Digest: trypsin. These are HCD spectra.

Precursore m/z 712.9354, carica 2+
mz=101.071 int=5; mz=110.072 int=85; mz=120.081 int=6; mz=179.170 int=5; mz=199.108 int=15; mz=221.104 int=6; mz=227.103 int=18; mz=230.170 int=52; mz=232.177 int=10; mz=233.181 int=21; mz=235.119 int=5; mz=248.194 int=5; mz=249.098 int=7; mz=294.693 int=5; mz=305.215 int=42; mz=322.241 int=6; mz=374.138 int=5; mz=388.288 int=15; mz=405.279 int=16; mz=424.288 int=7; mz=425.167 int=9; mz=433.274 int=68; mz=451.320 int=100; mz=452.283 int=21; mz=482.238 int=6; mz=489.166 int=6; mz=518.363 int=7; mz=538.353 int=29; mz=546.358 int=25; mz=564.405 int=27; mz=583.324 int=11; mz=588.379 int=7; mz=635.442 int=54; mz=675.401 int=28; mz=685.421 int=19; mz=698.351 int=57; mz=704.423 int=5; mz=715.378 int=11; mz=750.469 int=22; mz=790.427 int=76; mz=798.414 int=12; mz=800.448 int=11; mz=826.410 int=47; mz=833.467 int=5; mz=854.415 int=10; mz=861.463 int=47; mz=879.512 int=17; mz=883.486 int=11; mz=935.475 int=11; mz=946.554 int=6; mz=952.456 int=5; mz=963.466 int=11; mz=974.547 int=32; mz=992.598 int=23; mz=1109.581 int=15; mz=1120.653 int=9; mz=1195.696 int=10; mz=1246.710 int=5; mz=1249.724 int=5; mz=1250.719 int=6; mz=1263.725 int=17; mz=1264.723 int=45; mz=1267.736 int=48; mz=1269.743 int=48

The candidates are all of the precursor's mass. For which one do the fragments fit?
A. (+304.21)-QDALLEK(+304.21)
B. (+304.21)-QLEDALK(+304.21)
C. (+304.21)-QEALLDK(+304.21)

B
Ion matches (b and y): 4 for A, 12 for B and 4 for C.

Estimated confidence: almost certain
Assigned peaks:
ion	m/z
y1	451.320
y2	564.405
y3	635.442
y4	750.469
y5	879.512
y6	992.598
b1	433.274
b2	546.358
b3	675.401
b4	790.427
b5	861.463
b6	974.547
a1	405.279
a2	518.363
a5	833.467
a6	946.554
precursor-NH3(2+)	704.423
immonium Q	101.071
tag ion	305.215